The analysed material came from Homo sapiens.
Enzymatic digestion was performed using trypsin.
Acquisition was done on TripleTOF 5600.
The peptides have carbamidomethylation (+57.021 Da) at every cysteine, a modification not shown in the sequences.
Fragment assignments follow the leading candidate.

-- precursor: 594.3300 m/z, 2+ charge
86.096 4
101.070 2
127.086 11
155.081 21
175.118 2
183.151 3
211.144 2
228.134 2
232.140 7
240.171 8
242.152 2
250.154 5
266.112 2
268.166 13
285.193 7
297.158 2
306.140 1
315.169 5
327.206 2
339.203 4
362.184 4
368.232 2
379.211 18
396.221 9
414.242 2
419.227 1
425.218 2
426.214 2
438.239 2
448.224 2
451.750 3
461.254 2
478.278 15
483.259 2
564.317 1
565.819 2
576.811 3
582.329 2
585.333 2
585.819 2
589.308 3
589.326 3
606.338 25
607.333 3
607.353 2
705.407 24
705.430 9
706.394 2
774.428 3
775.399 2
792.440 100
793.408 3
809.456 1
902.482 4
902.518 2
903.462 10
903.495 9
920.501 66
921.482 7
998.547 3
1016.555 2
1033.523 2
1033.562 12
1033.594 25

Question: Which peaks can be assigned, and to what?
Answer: y1 +R = 175.118; y2 +G = 232.140; y3 +F = 379.211; y4 +V = 478.278; y5 +Q = 606.338; y6 +V = 705.407; y7 +S = 792.440; y8 +Q = 920.501; y9 +L = 1033.594; y10²⁺ +P = 565.819; b2 +GP = 155.081; b3 +L = 268.166; b4 +Q = 396.221; b5 +S = 483.259; b6 +V = 582.329; b8 +QV = 809.456; y3-NH3 = 362.184; y4-NH3 = 461.254; y5-NH3 = 589.308; y7-H2O = 774.428; y8-H2O = 902.482; y8-NH3 = 903.462; y8-H2O²⁺ = 451.750; y9-NH3 = 1016.555; b3-H2O = 250.154; b6-H2O = 564.317; a2 = 127.086; a3 = 240.171; a4 = 368.232; parent-H2O²⁺ = 585.333; parent-NH3²⁺ = 585.819; internal PL-CO = 183.151; internal PL = 211.144; internal VQ = 228.134; internal LQ = 242.152; internal QSV-H2O = 297.158; internal QSV = 315.169; internal VQV = 327.206; internal PLQ = 339.203; imm(L/I) = 86.096; imm(Q) = 101.070

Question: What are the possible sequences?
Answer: GPLQSVQVFGR
ID confidence: 99%

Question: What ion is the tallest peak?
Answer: Assignment for m/z 792.440: y7, i.e. the last 7 residues (SVQVFGR), charge 1+.

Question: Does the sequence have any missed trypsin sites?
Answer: No, none.

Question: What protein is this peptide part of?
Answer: Small ribosomal subunit protein uS9 (RPS16, P62249), residues 5 to 15.

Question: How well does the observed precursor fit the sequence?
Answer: Theory gives m/z 594.3302; the error is then -0.3 ppm.